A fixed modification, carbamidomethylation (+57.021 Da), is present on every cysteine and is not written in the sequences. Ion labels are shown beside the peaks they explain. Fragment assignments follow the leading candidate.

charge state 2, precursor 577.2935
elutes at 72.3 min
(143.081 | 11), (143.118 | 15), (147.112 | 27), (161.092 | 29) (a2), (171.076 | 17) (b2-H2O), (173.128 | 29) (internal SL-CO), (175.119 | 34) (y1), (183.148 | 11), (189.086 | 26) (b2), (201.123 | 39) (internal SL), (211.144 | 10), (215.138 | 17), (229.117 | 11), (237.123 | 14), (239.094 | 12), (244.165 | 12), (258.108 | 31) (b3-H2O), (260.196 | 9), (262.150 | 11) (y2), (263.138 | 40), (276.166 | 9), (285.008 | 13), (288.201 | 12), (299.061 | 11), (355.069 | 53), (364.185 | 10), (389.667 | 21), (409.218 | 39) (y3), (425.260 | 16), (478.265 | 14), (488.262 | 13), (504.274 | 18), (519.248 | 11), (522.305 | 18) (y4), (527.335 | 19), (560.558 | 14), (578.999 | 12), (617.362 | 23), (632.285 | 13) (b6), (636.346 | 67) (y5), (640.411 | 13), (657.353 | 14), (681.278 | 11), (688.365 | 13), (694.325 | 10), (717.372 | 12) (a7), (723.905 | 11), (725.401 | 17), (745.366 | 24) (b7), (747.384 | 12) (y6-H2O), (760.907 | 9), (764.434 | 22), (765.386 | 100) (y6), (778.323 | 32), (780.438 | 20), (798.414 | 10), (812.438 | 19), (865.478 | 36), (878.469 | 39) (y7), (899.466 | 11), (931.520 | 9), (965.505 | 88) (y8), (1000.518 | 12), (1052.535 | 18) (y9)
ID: TSSLENIFSR (secure)
Formula: C49H80N14O18 | Calculated monoisotopic mass: 1152.5775 Da | Mass error: -4.4 ppm | Intensity explained: 47% | Cleavages seen: 9 of 9 | Protein: TBC1 domain family member 4 (TBC1D4, O60343) | Protein's organism: Homo sapiens

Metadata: The sample under study is from Homo sapiens. Recorded for this sample: strain: NB4; material: cells; medium: RPMI-1640; method: label-free nanoLC-MS/MS, Q Exactive, Top10 HCD. Fragmentation | HCD.